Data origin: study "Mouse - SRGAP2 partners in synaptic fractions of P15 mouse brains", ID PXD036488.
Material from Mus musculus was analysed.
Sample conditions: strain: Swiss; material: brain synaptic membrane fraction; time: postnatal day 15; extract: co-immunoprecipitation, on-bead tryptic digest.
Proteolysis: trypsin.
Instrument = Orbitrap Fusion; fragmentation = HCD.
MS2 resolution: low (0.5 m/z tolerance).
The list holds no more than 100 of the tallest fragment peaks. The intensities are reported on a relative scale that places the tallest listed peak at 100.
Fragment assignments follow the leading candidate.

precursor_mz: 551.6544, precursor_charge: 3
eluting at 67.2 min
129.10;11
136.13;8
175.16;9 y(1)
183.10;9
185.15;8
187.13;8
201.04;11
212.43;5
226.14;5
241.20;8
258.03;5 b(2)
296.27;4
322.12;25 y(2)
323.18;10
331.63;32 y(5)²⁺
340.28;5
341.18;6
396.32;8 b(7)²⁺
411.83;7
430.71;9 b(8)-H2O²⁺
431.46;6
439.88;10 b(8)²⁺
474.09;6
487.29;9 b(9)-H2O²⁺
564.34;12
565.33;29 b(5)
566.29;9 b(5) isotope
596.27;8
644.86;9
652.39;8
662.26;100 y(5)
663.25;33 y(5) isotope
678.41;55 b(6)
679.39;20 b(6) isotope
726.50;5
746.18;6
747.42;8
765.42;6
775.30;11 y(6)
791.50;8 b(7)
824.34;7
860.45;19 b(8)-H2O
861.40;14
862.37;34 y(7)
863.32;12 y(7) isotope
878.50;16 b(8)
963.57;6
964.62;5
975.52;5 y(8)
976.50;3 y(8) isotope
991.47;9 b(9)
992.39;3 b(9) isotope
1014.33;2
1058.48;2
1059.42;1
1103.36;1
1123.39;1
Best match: TRPPLLISLPQDFR
Chance of being right: 99%
Chemical formula: C76H125N21O20
Calculated mass: 1651.9410 Da
Precursor error: +0.2 ppm
Bonds covered: 8 of 13
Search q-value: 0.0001
From protein: Partitioning defective 6 homolog alpha (Pard6a, Q9Z101)
Protein's organism: Mus musculus
Measured neutral mass: 1651.941 Da
Order taken from the database: T1-R2, P3-L5, P10-D12